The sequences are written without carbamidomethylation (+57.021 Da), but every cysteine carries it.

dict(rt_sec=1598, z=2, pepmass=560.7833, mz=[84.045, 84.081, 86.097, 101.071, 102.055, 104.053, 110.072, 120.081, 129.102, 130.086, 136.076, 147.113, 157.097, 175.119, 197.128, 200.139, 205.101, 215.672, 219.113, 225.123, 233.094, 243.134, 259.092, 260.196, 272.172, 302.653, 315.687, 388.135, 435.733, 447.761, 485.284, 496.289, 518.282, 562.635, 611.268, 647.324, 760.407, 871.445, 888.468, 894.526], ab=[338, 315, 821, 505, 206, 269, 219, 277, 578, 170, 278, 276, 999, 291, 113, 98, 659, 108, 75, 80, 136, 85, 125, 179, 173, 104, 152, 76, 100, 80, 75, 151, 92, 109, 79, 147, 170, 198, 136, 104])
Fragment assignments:
147.113,y1
260.196,y2
518.282,y4
647.324,y5
760.407,y6
888.468,y7
233.094,b2
129.102,y1-H2O
130.086,y1-NH3
871.445,y7-NH3
435.733,y7-H2O 2+
205.101,a2
388.135,int. EEE
84.045,imm(E-H2O)
84.081,imm(K-NH3)
86.097,imm(L/I)
101.071,imm(Q)
102.055,imm(E)
104.053,imm(M)
First choice: TMQLEEELK (confident, 99%)
Theoretical neutral mass: 1119.5482 Da
Error: +3.5 ppm
Share of listed intensity explained: 59%
Bonds covered: 6 of 8
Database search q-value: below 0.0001
Observed mass: 1119.552 Da
Order not fixed by the main ion series: T1-M2

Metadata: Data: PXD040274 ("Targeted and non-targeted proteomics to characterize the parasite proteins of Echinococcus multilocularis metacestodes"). Species: Echinococcus multilocularis. Sample conditions: material: metacestode vesicle tissue; method: nanoLC C18, Q Exactive, data-dependent label-free. The digesting enzyme was trypsin. For these spectra the fragmentation method was HCD.